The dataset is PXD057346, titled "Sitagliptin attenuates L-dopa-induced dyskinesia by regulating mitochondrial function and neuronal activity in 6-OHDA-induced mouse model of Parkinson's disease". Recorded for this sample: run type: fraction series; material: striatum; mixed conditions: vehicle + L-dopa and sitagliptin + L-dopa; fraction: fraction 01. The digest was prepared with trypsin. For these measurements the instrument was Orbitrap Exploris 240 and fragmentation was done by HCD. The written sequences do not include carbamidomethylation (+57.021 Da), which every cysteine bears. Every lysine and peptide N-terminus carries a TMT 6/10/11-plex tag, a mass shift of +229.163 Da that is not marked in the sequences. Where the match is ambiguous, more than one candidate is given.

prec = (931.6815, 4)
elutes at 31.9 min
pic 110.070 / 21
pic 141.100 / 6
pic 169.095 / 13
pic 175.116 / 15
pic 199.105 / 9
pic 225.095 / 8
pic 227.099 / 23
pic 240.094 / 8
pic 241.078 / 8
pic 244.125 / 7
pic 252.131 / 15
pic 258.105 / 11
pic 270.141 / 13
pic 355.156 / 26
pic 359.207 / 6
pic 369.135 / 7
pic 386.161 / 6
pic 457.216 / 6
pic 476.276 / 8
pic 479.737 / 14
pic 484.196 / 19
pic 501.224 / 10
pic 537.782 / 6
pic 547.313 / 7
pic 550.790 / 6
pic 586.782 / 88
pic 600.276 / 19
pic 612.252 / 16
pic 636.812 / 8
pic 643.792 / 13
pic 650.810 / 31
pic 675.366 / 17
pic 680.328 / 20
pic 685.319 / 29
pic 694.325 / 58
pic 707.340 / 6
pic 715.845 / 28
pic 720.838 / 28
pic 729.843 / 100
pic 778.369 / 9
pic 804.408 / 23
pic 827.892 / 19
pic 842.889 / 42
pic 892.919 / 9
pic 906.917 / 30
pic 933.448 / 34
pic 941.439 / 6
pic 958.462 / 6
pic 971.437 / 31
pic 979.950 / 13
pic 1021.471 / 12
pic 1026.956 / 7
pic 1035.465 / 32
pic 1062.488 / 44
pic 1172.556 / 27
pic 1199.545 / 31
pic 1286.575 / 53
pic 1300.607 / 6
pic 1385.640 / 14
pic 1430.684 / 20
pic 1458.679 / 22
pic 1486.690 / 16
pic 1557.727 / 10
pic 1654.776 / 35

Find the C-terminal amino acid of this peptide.
R = arginine.

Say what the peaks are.
y(1) +R at 175.12, y(4) +STI at 476.28, y(5) +A at 547.31, y(6) +Q at 675.37, y(7) +E at 804.41, y(8) +E at 933.45, y(9) +E at 1062.49, y(10) +H at 1199.55, y(10)²⁺ at 600.28, y(11) +S at 1286.58, y(11)²⁺ at 643.79, y(12) +V at 1385.64, y(13) +T at 1486.69, y(14) +A at 1557.73, y(15) +P at 1654.78, y(15)²⁺ at 827.89, b(1) +E at 359.21, b(6) at 958.46, b(6)²⁺ at 479.74, b(8) +VD at 1172.56, b(8)²⁺ at 586.78, b(9) +Q at 1300.61, b(9)²⁺ at 650.81, b(10)²⁺ +S at 694.33, b(11) +A at 1458.68, b(11)²⁺ at 729.84, b(12)²⁺ +P at 778.37, b(13)²⁺ +E at 842.89, b(14)²⁺ +Q at 906.92, b(15)²⁺ +E at 971.44, b(16)²⁺ +Q at 1035.47, b(6)-NH3 at 941.44, b(10)-H2O²⁺ at 685.32, b(11)-H2O²⁺ at 720.84, b(16)-NH3²⁺ at 1026.96, a(11) at 1430.68, int AP-CO at 141.10, int AP at 169.10, int PE-CO at 199.11, int SH at 225.10, int PE at 227.10, int EQ-H2O at 240.09, int PAT-H2O at 252.13, int EQ at 258.11, int PAT at 270.14, int PEQ at 355.16, int QEQ at 386.16, int PEQE at 484.20, int PEQEQ at 612.25, imm. H at 110.07

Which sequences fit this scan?
EQRGEEVDQSAPEQEQPATVSHEEEQASTIR
Conf.: very high

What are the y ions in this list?
y1, y4, y5, y6, y7, y8, y9, y10, y11, y12, y13, y14 and y15.

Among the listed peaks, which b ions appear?
b1, b6, b8, b9, b10, b11, b12, b13, b14, b15 and b16.